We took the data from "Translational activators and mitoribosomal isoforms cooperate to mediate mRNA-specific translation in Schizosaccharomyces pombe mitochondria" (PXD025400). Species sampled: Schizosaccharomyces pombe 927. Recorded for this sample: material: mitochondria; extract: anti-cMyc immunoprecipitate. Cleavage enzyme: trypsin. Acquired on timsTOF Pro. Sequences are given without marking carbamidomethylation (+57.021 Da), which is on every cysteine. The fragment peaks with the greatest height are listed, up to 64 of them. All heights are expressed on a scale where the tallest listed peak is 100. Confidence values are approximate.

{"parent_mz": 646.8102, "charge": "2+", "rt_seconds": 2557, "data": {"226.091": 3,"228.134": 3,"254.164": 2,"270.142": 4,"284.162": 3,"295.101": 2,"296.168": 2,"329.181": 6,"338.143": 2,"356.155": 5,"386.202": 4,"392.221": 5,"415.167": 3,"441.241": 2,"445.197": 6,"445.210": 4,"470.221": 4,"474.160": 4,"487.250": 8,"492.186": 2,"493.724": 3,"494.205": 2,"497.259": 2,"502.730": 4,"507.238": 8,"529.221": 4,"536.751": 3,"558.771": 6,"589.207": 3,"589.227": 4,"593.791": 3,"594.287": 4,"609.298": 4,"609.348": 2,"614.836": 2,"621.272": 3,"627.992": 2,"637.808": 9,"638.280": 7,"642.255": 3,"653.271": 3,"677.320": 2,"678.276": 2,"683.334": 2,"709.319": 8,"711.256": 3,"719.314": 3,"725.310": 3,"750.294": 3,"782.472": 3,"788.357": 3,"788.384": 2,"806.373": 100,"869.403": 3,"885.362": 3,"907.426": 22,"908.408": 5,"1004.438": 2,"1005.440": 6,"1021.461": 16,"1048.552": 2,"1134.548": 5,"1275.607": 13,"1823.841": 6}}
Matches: {"SALNTPAMDSSAK": "99%"}
Calculated mass: 1291.6078 Da
Precursor error: -1.5 ppm
Bond coverage: 7 of 12
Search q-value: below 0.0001
Ion assignments: y8 806.373; y9 907.426; y10 1021.461; prec-H2O(2+) 637.808; y7 709.319; y5 507.238; b5 487.250; y6 638.280; y11-H2O(2+) 558.771; internal LNT 329.181; y11 1134.548; internal PAMDSS 589.227; b4 386.202; b5-NH3 470.221; y12-H2O(2+) 594.287; y9-H2O(2+) 445.210; internal PAMD 415.167; internal LN 228.134; y8-H2O 788.357; y10-NH3 1004.438